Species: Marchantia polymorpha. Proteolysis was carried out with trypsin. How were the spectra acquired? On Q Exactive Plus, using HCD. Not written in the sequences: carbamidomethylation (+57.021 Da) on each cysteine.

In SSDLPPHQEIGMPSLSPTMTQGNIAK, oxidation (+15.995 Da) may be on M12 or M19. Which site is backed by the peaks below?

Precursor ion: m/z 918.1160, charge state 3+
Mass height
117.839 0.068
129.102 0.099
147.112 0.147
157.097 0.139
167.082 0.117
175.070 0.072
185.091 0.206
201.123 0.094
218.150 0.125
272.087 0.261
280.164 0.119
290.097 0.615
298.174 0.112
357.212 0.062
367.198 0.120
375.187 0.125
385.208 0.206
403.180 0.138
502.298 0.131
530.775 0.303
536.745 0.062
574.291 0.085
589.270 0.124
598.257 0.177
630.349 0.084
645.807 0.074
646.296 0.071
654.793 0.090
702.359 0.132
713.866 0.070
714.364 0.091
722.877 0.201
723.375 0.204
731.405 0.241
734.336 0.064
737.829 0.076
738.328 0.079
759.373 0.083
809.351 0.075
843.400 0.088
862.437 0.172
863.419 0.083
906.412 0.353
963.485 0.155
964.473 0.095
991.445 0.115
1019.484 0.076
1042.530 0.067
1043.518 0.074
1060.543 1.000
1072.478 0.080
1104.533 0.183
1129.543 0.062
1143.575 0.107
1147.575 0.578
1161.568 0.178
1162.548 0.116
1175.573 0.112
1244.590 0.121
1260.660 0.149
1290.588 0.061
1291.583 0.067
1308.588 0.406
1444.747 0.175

SSDLPPHQEIGM(ox)PSLSPTMTQGNIAK, modified at M12. Take y(10) at 1060.543, y(11) at 1147.575 and b(12) at 1308.588: this evidence fits M12 and not M19.

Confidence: 0.99
Fragment assignments: y(1)-H2O (129.102) | y(1) (147.112) | PS-CO internal (157.097) | PS-H2O internal (167.082) | b(2) (175.070) | PS internal (185.091) | y(2)-NH3 (201.123) | y(2) (218.150) | b(3)-H2O (272.087) | PSL-H2O internal (280.164) | b(3) (290.097) | PSL internal (298.174) | a(4) (375.187) | PSLS internal (385.208) | b(4) (403.180) | y(5) (502.298) | y(10)(2+) (530.775) | y(11)(2+) (574.291) | PPHQE internal (589.270) | y(6) (630.349) | b(12)(2+) (654.793) | PPHQEI internal (702.359) | y(14)-H2O(2+) (713.866) | y(14)-H2O(2+) iso1 (714.364) | y(14)(2+) (722.877) | y(14)(2+) iso1 (723.375) | y(7) (731.405) | b(7) (734.336) | b(14)-H2O(2+) (737.829) | b(14)-NH3(2+) (738.328) | y(8) (862.437) | y(9) (963.485) | b(9) (991.445) | y(10)-H2O (1042.530) | y(10)-NH3 (1043.518) | y(10) (1060.543) | b(10) (1104.533) | y(22)-CH4SO(2+) (1143.575) | y(11) (1147.575) | y(22)(2+) (1175.573) | b(12)-CH4SO (1244.590) | y(12) (1260.660) | b(12)-H2O (1290.588) | b(12)-H2O iso1 (1291.583) | b(12) (1308.588) | y(14) (1444.747)